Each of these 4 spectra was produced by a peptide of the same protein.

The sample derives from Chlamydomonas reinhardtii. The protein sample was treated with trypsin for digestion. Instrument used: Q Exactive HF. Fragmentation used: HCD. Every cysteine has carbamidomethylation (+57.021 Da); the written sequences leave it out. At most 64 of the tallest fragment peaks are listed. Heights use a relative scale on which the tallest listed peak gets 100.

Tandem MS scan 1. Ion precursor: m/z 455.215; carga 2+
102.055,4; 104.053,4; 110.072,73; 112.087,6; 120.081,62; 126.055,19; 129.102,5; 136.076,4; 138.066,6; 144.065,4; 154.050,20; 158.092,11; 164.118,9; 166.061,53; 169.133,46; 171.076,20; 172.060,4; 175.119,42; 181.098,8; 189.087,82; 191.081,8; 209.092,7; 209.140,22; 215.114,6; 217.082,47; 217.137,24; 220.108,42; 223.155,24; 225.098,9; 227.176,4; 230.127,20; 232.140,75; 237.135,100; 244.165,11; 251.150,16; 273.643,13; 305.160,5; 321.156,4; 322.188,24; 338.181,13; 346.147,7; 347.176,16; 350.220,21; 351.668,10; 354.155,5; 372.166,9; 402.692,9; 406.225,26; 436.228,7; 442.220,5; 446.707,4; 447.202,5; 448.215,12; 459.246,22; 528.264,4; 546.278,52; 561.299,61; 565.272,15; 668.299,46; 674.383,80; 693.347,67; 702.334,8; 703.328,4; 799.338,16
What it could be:
1. SEFSHFR, probability 99%
What each peak is: 102.055 = immonium E; 110.072 = immonium H; 112.087 = immonium R-NH3; 120.081 = immonium F; 158.092 = y1-NH3; 175.119 = y1; 189.087 = a2; 217.082 = b2; 273.643 = y4(2+); 305.160 = y2-NH3; 322.188 = y2; 347.176 = y5(2+); 354.155 = int FSH-H2O; 372.166 = int FSH; 402.692 = y6-H2O(2+); 442.220 = y3-NH3; 459.246 = y3; 528.264 = y4-H2O; 546.278 = y4; 693.347 = y5

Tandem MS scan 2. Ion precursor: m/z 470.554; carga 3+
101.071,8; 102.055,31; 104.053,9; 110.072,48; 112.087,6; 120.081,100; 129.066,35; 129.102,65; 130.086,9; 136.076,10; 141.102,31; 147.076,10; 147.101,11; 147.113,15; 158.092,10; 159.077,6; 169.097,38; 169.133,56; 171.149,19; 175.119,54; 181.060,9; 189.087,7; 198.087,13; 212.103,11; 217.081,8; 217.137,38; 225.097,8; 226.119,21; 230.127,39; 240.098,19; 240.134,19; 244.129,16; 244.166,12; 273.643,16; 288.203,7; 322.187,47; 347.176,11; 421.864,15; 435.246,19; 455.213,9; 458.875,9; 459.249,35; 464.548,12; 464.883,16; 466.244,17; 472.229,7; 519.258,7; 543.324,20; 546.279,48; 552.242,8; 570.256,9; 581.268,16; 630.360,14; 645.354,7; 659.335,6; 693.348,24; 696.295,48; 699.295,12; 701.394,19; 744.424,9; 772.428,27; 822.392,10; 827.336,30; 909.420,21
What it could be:
1. EQDKSEFSHFR, probability 99%
What each peak is: 101.071 = immonium Q; 102.055 = a1; 110.072 = immonium H; 112.087 = immonium R-NH3; 120.081 = immonium F; 158.092 = y1-NH3; 175.119 = y1; 189.087 = int SE-CO; 217.081 = int SE; 225.097 = int SH; 230.127 = y3(2+); 240.098 = b2-H2O; 244.129 = int DK; 273.643 = y4(2+); 322.187 = y2; 347.176 = y5(2+); 455.213 = y7(2+); 459.249 = y3; 464.548 = p-H2O(3+); 464.883 = p-NH3(3+); 519.258 = y8(2+); 546.279 = y4; 570.256 = b5-H2O; 693.348 = y5; 699.295 = b6-H2O; 822.392 = y6; 909.420 = y7

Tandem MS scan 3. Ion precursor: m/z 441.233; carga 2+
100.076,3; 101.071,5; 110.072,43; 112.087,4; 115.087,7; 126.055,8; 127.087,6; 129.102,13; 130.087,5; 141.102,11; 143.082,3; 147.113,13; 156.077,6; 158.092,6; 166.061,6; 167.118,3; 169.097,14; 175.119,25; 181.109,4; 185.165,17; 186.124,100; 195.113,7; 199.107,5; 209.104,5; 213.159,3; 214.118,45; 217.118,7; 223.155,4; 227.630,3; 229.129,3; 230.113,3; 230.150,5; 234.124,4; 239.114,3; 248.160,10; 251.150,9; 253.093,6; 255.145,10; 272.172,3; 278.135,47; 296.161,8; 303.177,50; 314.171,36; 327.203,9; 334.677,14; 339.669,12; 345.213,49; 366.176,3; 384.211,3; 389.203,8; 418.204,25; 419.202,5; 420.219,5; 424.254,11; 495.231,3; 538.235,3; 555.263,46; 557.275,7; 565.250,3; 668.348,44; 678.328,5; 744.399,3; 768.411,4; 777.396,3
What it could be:
1. NVIHDGAR, probability 99%
What each peak is: 110.072 = immonium H; 112.087 = immonium R-NH3; 158.092 = y1-NH3; 175.119 = y1; 185.165 = int VI-CO; 186.124 = a2; 213.159 = int VI; 214.118 = b2; 223.155 = int IH-CO; 229.129 = y2-NH3; 251.150 = int IH; 253.093 = int HD; 278.135 = y5(2+); 303.177 = y3; 327.203 = b3; 334.677 = y6(2+); 366.176 = int IHD; 384.211 = y7(2+); 418.204 = y4; 538.235 = y5-NH3; 555.263 = y5; 668.348 = y6

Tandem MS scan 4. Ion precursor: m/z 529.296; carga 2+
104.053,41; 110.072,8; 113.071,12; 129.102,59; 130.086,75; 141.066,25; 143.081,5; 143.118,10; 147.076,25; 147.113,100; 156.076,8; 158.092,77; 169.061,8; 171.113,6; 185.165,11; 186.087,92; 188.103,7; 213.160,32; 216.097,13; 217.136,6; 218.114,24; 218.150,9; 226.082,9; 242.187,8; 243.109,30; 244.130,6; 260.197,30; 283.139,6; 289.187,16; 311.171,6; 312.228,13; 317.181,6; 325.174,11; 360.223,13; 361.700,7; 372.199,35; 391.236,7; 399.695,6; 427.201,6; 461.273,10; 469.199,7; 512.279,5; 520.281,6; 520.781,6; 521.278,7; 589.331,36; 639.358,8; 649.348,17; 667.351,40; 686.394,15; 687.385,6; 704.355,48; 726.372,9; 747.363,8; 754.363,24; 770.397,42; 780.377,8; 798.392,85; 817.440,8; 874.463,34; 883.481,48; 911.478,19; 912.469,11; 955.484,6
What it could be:
1. NTRPPTMIK, probability 99%
What each peak is: 104.053 = immonium M; 129.102 = y1-H2O; 130.086 = y1-NH3; 147.113 = y1; 188.103 = a2; 216.097 = b2; 242.187 = y2-H2O; 260.197 = y2; 325.174 = b6-H2O(2+); 372.199 = b3; 391.236 = y3; 427.201 = int PPTM; 520.781 = p-NH3(2+); 521.278 = p-NH3(2+) 13C; 589.331 = y5; 639.358 = a6; 649.348 = b6-H2O; 667.351 = b6; 686.394 = y6; 770.397 = a7; 780.377 = b7-H2O; 798.392 = b7; 883.481 = a8; 911.478 = b8

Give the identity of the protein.
Uncharacterized protein (CHLRE_04g216203v5, A0A2K3DTN6).

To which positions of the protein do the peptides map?
NTRPPTMIK (16-24), EQDKSEFSHFR (25-35), SEFSHFR (29-35), NVIHDGAR (54-61).

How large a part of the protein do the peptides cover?
The sequence coverage is 28 of 87 residues, equal to 32%.